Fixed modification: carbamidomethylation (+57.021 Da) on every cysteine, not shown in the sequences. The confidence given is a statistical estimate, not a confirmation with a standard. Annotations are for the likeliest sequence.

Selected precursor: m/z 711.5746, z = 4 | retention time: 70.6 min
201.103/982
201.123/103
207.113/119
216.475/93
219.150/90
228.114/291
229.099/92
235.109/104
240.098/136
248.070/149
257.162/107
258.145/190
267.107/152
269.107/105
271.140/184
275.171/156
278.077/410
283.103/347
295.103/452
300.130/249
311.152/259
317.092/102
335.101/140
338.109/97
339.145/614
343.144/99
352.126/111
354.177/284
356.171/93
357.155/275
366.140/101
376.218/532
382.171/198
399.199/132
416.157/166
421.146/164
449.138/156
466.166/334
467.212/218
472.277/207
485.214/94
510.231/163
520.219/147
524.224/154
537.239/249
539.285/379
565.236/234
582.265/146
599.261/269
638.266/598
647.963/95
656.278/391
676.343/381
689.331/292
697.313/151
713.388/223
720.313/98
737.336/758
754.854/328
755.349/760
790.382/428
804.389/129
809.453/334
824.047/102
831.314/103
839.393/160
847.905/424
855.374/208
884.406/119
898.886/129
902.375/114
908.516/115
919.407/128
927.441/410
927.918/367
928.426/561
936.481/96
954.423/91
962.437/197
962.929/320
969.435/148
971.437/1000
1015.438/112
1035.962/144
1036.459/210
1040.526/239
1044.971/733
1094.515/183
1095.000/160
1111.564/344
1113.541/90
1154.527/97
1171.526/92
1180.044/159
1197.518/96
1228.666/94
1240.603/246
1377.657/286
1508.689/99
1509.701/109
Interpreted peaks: a(1)+ at 201.103 | int FS-CO at 207.113 | b(1)+ at 229.099 | int FS at 235.109 | int SC at 248.070 | y(2)-H2O+ at 257.162 | y(2)-NH3+ at 258.145 | int HE at 267.107 | int MH at 269.107 | int GNV at 271.140 | y(2)+ at 275.171 | int QGN at 300.130 | int SCS-H2O at 317.092 | int SCS at 335.101 | b(2)-H2O+ at 339.145 | b(2)+ at 357.155 | y(3)+ at 376.218 | int QGNV at 399.199 | b(3)+ at 485.214 | b(4)-H2O+ at 524.224 | y(4)+ at 539.285 | b(5)-H2O+ at 638.266 | y(16)+++ at 647.963 | b(5)+ at 656.278 | y(5)+ at 676.343 | y(11)++ at 689.331 | b(6)-H2O+ at 737.336 | y(12)++ at 754.854 | b(6)+ at 755.349 | y(6)+ at 790.382 | y(13)++ at 804.389 | y(14)-NH3++ at 839.393 | y(14)++ at 847.905 | b(7)-H2O+ at 884.406 | b(15)++ at 902.375 | y(15)-NH3++ at 919.407 | y(7)+ at 927.441 | y(15)++ at 927.918 | y(15)++ M+1 at 928.426 | y(16)-H2O++ at 962.437 | y(16)-NH3++ at 962.929 | y(16)++ at 971.437 | y(17)-H2O++ at 1035.962 | y(17)-NH3++ at 1036.459 | y(8)+ at 1040.526 | y(17)++ at 1044.971 | y(18)++ at 1094.515 | y(9)+ at 1111.564 | y(20)-NH3++ at 1171.526 | y(20)++ at 1180.044 | y(10)+ at 1240.603 | y(11)+ at 1377.657 | y(12)+ at 1508.689 | y(12)+ M+1 at 1509.701
Match: [+42.0106]-WQQGNVFSCSVMHEALHNHYTQK (85%)
Modified residues: acetylation on the N-terminus
Formula: C124H179N37O37S2
Share of listed intensity explained: 66%
Backbone bonds with an ion: 20 of 22
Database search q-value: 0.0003

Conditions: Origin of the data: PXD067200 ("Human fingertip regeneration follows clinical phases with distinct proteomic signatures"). Sample origin: Homo sapiens. The digestion used trypsin. Instrument of acquisition: Q Exactive HF.